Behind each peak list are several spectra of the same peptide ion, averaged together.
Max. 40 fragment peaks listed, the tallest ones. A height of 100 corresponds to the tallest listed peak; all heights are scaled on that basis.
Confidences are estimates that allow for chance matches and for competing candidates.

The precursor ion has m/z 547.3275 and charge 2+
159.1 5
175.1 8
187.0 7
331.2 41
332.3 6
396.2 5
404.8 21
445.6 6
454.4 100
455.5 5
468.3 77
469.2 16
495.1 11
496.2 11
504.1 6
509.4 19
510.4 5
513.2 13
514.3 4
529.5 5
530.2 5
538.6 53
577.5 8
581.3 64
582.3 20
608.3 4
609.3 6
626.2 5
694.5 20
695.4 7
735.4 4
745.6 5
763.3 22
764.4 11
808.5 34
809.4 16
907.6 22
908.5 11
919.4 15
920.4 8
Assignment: SVVNLIHGVR
Posterior probability: 99%
Other contenders: -
PTMs: none | Calculated mass: 1092.6404 Da | Source protein: GTP pyrophosphokinase (relA, P0AG20) | Residues the ladder does not order: S1-V2, G8-V9
Labelled peaks:
175.1,y1
331.2,y3
468.3,y4
581.3,y5
694.5,y6
808.5,y7
404.8,y7^2+
907.6,y8
454.4,y8^2+
187.0,b2
513.2,b5
626.2,b6
763.3,b7
919.4,b9
496.2,b5-NH3
608.3,b6-H2O
609.3,b6-NH3
745.6,b7-H2O
159.1,a2
735.4,a7
538.6,prec-H2O^2+
469.2,y4 13C
514.3,b5 13C
582.3,y5 13C
695.4,y6 13C
764.4,b7 13C
809.4,y7 13C
908.5,y8 13C
920.4,b9 13C

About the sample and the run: Derived from Escherichia coli. Dissociation method: CID. Low-resolution MS/MS; allow 0.5 m/z on fragment masses.